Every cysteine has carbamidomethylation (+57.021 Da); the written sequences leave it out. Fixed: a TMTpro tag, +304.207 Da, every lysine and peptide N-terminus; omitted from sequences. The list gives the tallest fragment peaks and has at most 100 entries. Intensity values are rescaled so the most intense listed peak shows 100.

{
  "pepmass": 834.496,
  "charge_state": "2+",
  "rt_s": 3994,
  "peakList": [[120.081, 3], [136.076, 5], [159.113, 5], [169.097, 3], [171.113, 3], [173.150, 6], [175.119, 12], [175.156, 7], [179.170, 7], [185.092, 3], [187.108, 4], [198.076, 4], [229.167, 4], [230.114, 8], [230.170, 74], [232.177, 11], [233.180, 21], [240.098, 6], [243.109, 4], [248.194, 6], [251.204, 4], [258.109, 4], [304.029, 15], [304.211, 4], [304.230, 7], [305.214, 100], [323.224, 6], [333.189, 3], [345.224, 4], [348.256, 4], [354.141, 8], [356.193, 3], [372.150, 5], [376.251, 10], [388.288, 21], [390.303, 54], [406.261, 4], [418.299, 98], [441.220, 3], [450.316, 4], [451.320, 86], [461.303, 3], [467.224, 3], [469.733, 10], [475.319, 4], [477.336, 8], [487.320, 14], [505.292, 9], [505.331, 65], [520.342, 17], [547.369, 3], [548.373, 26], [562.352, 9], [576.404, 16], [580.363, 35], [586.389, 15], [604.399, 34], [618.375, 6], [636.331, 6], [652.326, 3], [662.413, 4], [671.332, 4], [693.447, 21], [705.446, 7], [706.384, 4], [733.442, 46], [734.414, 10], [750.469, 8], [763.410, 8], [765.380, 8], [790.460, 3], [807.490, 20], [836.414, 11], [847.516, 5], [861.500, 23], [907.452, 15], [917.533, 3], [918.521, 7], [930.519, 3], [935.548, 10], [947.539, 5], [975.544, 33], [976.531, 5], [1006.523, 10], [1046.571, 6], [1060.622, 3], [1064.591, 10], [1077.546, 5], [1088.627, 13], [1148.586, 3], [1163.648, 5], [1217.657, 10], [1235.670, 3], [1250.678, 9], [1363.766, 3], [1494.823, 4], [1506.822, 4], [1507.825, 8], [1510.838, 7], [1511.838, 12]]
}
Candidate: LSVEQNLEK (confidence 0.99)
Chemical formula: C61[13C]14H128N14[15N]4O23 | Backbone bonds with an ion: 8 of 8 | Observed mass: 1666.977 Da | Residues whose order the peaks leave open: none
Peak identities: y1 451.320, y2 580.363, y3 693.447, y4 807.490, y5 935.548, y6 1064.591, b1 418.299, b2 505.331, b3 604.399, b4 733.442, b5 861.500, b6 975.544, b7 1088.627, y2-18 562.352, y4-17 790.460, y5-18 917.533, y5-17 918.521, y6-18 1046.571, b2-18 487.320, b3-18 586.389, a1 390.303, a2 477.336, a3 576.404, a4 705.446, int. SV-28 159.113, int. SV-18 169.097, int. SV 187.108, int. EQ-28 230.114, int. EQ-18 240.098, int. QN 243.109, int. EQ 258.109, int. EQN-18 354.141, int. QNL 356.193, int. EQN 372.150, cleaved tag 305.214

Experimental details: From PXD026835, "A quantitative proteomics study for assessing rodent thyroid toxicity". In terms of species, the sample is from Rattus norvegicus. Conditions of this sample: strain: Wistar (RjHan:WI), male; material: liver; fraction: 1. Protein cleavage by trypsin. Run on Q Exactive HF, fragmented with HCD.